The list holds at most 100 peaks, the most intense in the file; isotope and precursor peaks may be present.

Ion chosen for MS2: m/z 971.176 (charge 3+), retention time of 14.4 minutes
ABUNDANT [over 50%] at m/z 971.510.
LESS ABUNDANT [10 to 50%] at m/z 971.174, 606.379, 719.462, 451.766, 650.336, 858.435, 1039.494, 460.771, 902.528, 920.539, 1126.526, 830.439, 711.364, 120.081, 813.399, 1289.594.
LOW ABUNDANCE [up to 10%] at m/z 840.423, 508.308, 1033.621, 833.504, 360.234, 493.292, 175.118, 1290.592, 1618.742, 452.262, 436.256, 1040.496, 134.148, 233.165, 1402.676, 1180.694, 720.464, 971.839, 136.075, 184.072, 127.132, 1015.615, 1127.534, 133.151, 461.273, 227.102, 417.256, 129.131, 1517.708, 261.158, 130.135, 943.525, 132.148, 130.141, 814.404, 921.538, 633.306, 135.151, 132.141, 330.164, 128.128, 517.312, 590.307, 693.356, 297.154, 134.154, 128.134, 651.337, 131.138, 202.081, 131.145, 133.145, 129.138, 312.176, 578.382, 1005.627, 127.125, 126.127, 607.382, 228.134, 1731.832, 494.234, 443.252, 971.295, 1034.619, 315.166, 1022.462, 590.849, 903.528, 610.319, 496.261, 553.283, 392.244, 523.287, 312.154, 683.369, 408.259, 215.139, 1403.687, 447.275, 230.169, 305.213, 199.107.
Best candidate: (tmtpro)-STLINSLFLTDLYSPEYPGPSHR (firm)
Modified residues: a TMTpro tag on the N-terminus | Chemical formula: C127[13C]7H204N30[15N]2O40 | Backbone bonds with an ion: 20 of 22 | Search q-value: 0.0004 | Protein: Septin-7 (SEPTIN7, Q16181) | Taxon: Homo sapiens
Matched peaks: F immonium 120.081; tag reporter 126.127; tag reporter 127.125; tag reporter 127.132; tag reporter 128.128; tag reporter 128.134; tag reporter 129.131; tag reporter 129.138; tag reporter 130.135; tag reporter 130.141; tag reporter 131.138; tag reporter 131.145; tag reporter 132.141; tag reporter 132.148; tag reporter 133.145; tag reporter 133.151; tag reporter 134.148; tag reporter 134.154; tag reporter 135.151; Y immonium 136.075; y1 175.118; NS-H2O internal 184.072; PE-CO internal 199.107; NS internal 202.081; TL internal 215.139; PE internal 227.102; IN internal 228.134; LF-CO internal 233.165; LF internal 261.158; INS-H2O internal 297.154; cleaved tag 305.213; LTD-H2O internal 312.154; y2 312.176; INS internal 315.166; LTD internal 330.164; b1 392.244; LTDL internal 443.252; SLFL internal 461.273; b2 493.292; y4 496.261; y5 553.283; a3 578.382; b3 606.379; b3 iso1 607.382; y6-NH3 633.306; y6 650.336; y6 iso1 651.337; b4 719.462; b4 iso1 720.464; y7 813.399; y7 iso1 814.404; b5 833.504; b6-H2O 902.528; b6-H2O iso1 903.528; b6 920.539; b6 iso1 921.538; parent+++ 971.174; parent+++ iso1 971.510; parent+++ iso2 971.839; a7 1005.627; b7-H2O 1015.615; y9-NH3 1022.462; b7 1033.621; b7 iso1 1034.619; y9 1039.494; y9 iso1 1040.496; y10 1126.526; y10 iso1 1127.534; b8 1180.694; y11 1289.594; y11 iso1 1290.592; y12 1402.676; y12 iso1 1403.687; y13 1517.708; y14 1618.742; y15 1731.832

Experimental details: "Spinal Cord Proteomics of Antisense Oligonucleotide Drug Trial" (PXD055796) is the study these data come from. This sample is of Homo sapiens origin. Conditions of this sample: run type: fraction series; material: spinal cord tissue; extract: high-pH reversed-phase peptide fraction; fraction: 23. The protease here was trypsin. How were the spectra acquired? On Orbitrap Astral, using HCD.